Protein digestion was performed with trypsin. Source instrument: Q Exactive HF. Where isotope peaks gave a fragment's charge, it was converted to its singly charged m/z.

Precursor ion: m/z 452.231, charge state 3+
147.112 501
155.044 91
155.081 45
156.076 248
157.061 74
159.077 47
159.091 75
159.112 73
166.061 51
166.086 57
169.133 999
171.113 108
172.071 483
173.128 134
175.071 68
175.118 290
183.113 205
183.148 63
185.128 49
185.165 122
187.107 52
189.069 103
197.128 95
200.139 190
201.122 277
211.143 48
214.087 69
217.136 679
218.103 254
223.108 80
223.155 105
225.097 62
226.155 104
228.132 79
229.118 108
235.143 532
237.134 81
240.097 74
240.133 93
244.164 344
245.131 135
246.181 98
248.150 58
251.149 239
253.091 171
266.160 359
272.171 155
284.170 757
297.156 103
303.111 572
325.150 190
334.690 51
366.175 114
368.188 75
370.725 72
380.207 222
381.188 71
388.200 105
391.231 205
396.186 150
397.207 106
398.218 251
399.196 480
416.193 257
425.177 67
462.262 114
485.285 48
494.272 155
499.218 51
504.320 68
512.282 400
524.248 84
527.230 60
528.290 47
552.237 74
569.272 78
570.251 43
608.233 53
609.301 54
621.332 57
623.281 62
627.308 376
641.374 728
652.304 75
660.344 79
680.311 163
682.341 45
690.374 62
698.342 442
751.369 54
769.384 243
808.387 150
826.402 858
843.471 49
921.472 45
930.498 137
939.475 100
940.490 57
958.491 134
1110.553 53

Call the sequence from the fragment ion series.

Precursor m/z 452.231 at 3+ works out to 1353.671 Da neutral mass.

Here is the y series, read from the C-terminus and starting from water plus a proton (19.018):
y1 147.112: +128.094 = K
y2 284.170: +137.058 = H
y3 399.196: +115.026 = D
y4 512.282: +113.086 = L/I
y5 627.308: +115.026 = D
y6 698.342: +71.034 = A
y7 769.384: +71.042 = A
y8 826.402: +57.018 = G
y9 939.475: +113.073 = L/I
y11 1110.553: +171.078 = maybe G + N; order not shown
Final y -> MH+: 244.13 = maybe F + P, or L/I + M; order not shown

In the b series, reading runs from the N-terminus and begins at a proton (1.007):
b2 245.131: +244.124 = maybe F + P, or L/I + M; order not shown
b4 416.193: +171.062 = maybe G + N; order not shown

So far the sequence reads <244.124><171.062>LGAADLDHK, with masses in place of the unread parts. Read L as L or I.

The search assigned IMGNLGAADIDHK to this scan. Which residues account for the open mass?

IM weighs 244.125, for the gap of 244.124.
GN weighs 171.064, for the gap of 171.062.
Calculated mass 1353.671 Da; observed 1353.671 Da.

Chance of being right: 0.99
Peak labels: 147.112: y1 | 217.136: a2 | 245.131: b2 | 266.160: y2-H2O | 284.170: y2 | 303.111: int MGN | 366.175: int IDH | 381.188: y3-H2O | 388.200: a4 | 399.196: y3 | 416.193: b4 | 494.272: y4-H2O | 512.282: y4 | 569.272: b6-NH3 | 609.301: y5-H2O | 627.308: y5 | 698.342: y6 | 751.369: y7-H2O | 769.384: y7 | 808.387: y8-H2O | 826.402: y8 | 921.472: y9-H2O | 939.475: y9 | 1110.553: y11